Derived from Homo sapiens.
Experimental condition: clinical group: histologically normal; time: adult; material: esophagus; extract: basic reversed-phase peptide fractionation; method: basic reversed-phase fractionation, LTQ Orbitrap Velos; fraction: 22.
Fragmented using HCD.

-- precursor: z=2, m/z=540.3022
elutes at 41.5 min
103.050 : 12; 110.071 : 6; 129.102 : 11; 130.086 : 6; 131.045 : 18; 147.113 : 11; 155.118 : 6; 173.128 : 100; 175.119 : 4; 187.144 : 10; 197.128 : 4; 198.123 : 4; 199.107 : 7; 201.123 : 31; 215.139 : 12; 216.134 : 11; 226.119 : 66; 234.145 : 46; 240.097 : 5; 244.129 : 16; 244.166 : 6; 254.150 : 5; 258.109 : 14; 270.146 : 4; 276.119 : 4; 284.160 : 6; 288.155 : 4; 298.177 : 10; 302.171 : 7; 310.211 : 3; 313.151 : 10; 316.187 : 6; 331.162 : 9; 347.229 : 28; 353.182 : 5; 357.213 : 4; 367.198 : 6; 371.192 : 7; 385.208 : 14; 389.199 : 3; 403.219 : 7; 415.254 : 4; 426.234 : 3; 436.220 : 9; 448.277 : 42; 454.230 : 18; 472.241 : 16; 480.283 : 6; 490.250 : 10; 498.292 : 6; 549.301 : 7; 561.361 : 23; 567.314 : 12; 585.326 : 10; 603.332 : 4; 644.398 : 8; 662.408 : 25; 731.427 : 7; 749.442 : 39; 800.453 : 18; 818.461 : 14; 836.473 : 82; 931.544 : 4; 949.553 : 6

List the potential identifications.
[Carbamyl]-SLSSTLTLSK (99%)

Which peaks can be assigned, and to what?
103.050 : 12 a1; 110.071 : 6 unassigned; 129.102 : 11 y1-H2O; 130.086 : 6 y1-NH3; 131.045 : 18 b1; 147.113 : 11 y1; 155.118 : 6 unassigned; 173.128 : 100 internal LS-CO; 175.119 : 4 unassigned; 187.144 : 10 internal TL-CO; 197.128 : 4 internal TL-H2O; 198.123 : 4 unassigned; 199.107 : 7 unassigned; 201.123 : 31 internal LS; 215.139 : 12 internal TL; 216.134 : 11 a2; 226.119 : 66 b2-H2O; 234.145 : 46 y2; 240.097 : 5 unassigned; 244.129 : 16 b2; 244.166 : 6 unassigned; 254.150 : 5 unassigned; 258.109 : 14 internal SST-H2O; 270.146 : 4 internal LSS-H2O; 276.119 : 4 internal SST; 284.160 : 6 internal STL-H2O; 288.155 : 4 internal LSS; 298.177 : 10 internal TLT-H2O; 302.171 : 7 internal STL; 310.211 : 3 unassigned; 313.151 : 10 b3-H2O; 316.187 : 6 internal TLT; 331.162 : 9 b3; 347.229 : 28 y3; 353.182 : 5 unassigned; 357.213 : 4 unassigned; 367.198 : 6 unassigned; 371.192 : 7 unassigned; 385.208 : 14 unassigned; 389.199 : 3 unassigned; 403.219 : 7 internal STLT; 415.254 : 4 internal LTLS; 426.234 : 3 unassigned; 436.220 : 9 unassigned; 448.277 : 42 y4; 454.230 : 18 unassigned; 472.241 : 16 unassigned; 480.283 : 6 unassigned; 490.250 : 10 unassigned; 498.292 : 6 unassigned; 549.301 : 7 unassigned; 561.361 : 23 y5; 567.314 : 12 unassigned; 585.326 : 10 unassigned; 603.332 : 4 unassigned; 644.398 : 8 y6-H2O; 662.408 : 25 y6; 731.427 : 7 y7-H2O; 749.442 : 39 y7; 800.453 : 18 unassigned; 818.461 : 14 y8-H2O; 836.473 : 82 y8; 931.544 : 4 y9-H2O; 949.553 : 6 y9

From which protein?
Immunoglobulin kappa constant (IGKC, P01834), residues 67 to 76 (not unique: other genes encoding it, 1).

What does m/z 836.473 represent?
m/z 836.473 = y8; the last 8 residues (SSTLTLSK), charge 1+.

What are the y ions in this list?
y1, y2, y3, y4, y5, y6, y7, y8 and y9.

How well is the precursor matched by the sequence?
Against the calculated m/z of 540.3008, the error is +2.6 ppm.